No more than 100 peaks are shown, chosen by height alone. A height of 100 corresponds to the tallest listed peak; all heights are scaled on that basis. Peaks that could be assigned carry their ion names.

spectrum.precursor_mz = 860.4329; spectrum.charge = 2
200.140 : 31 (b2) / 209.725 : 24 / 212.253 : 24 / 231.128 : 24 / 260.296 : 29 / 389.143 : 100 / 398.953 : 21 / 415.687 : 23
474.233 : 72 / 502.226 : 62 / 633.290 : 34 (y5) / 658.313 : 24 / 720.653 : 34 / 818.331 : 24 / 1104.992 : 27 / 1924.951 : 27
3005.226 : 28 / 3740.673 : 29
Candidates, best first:
* KAAMRETWLSENQR (confidence 60%)

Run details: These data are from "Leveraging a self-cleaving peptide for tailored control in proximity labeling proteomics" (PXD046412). Origin (species): Homo sapiens. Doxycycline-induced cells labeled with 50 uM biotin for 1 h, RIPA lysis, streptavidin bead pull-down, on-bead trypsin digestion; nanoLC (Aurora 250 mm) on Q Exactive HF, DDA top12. Experimental condition: material: cells; extract: streptavidin pull-down of biotinylated proteins. The protein sample was treated with trypsin for digestion. What were the spectra measured on? Q Exactive HF. Fragment peaks have been charge-reduced to 1+ wherever their charge could be determined.